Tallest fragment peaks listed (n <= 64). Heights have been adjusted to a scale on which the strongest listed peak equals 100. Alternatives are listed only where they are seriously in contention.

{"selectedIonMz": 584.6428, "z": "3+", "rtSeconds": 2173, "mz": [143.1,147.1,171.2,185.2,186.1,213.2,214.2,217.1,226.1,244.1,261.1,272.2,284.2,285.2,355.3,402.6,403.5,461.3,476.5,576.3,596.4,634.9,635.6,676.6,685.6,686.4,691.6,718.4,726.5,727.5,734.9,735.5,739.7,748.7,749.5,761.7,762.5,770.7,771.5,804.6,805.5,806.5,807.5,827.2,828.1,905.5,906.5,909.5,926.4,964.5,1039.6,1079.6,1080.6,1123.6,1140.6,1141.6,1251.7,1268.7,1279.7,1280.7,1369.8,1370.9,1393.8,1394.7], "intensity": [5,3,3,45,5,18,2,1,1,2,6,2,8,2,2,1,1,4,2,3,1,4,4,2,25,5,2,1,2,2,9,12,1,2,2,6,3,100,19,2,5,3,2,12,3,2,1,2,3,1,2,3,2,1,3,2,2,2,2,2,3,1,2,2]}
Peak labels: none
Proposed peptide: none found
Observed mass: 1750.907 Da

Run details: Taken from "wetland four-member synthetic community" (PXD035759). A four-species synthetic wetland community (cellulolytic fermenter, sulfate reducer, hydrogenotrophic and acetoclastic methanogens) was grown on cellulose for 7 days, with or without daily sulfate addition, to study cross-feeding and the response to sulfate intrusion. Sample conditions: organism: Ruminiclostridium cellulolyticum + Desulfovibrio vulgaris + Methanospirillum hungatei + Methanosaeta concilii; strain: H10 + Hildenborough + JF-1 + GP6; material: cells (quad-culture cell pellet); medium: modified VM medium with 10 g/L cellulose. Digestion protease: trypsin. Acquisition: HCD on LTQ Orbitrap Elite. Expect fragment mass errors of up to 0.5 m/z.